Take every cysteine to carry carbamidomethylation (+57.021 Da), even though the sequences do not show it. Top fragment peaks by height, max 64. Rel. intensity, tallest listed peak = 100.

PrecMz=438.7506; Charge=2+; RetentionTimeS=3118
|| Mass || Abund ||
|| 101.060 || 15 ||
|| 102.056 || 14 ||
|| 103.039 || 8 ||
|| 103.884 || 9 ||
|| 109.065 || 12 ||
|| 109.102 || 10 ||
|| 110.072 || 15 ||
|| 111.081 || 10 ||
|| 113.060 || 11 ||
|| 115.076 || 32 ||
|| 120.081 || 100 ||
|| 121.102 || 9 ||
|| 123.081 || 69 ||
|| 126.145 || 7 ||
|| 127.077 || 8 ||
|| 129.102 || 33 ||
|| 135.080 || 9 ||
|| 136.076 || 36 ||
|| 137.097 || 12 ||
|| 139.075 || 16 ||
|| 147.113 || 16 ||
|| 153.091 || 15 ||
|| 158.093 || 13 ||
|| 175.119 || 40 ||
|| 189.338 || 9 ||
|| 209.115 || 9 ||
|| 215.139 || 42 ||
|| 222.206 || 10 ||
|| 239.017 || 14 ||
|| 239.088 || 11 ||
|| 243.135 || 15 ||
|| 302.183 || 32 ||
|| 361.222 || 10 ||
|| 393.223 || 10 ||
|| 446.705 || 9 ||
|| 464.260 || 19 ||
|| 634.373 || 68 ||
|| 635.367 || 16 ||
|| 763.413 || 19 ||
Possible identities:
* LEGLAAFR (0.98)
Chemical formula: C40H65N11O11 | Precursor error: +0.2 ppm | Bond coverage: 5 of 7 | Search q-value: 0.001 | Taxon: Phaeodactylum tricornutum | Measured neutral mass: 875.487 Da | Residues whose order the peaks leave open: G3-L4, A6-F7
Peak assignments:
175.119: y1
393.223: y3
464.260: y4
634.373: y6
763.413: y7
243.135: b2
158.093: y1-NH3
215.139: a2
102.056: Imm-E
120.081: Imm-F

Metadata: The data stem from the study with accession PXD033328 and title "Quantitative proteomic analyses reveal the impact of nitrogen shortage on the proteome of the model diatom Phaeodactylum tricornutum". Taxon: Phaeodactylum tricornutum. Sample details: strain: Pt1 CCMP2561; material: cells; time: 7 days. The proteins had been digested by trypsin. The instrument was Q Exactive HF, and the fragmentation method was HCD.